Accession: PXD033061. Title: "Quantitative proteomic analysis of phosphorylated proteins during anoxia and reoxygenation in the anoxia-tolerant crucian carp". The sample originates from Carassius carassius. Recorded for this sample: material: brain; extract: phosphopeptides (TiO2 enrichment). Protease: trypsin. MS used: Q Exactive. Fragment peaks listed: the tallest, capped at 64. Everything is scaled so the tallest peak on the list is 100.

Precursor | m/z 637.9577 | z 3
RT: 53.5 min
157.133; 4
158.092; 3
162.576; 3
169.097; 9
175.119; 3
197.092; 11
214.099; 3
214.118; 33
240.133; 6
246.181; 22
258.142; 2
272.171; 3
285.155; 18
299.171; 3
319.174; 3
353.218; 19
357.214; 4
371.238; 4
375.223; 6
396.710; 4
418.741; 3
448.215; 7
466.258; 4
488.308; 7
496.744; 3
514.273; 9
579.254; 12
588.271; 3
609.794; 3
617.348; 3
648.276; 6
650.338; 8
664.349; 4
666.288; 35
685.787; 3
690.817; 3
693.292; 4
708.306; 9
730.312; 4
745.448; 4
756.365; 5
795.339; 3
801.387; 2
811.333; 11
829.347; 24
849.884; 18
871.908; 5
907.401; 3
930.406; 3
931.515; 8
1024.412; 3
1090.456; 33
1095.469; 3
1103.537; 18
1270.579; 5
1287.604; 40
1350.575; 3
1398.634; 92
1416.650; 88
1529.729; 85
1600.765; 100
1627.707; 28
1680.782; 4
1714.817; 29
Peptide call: VNALES[+79.9663]DGDGEKEIEVK (secure, 99%)
Chemical formula: C76H127N20O35P | Calculated monoisotopic mass: 1910.8510 Da | Precursor mass error: +0.1 ppm | Precursor neutral mass: 1910.851 Da | Order taken from the database: V1-N2, L4-E5, D7-D9, G10-E11, V16-K17
Marked peaks: 197.09 (b2-NH3) | 214.12 (b2) | 240.13 (int EK-H2O) | 246.18 (y2) | 258.14 (int EK) | 285.16 (b3) | 299.17 (int NAL) | 357.21 (y3-H2O) | 375.22 (y3) | 466.26 (y8^2+) | 488.31 (y4) | 609.79 (y11^2+) | 617.35 (y5) | 693.29 (y12^2+) | 745.45 (y6) | 849.88 (y15^2+) | 931.52 (y8) | 1287.60 (y12-H3PO4) | 1416.65 (y13-H3PO4) | 1529.73 (y14-H3PO4) | 1600.77 (y15-H3PO4) | 1627.71 (y14) | 1714.82 (y16-H3PO4)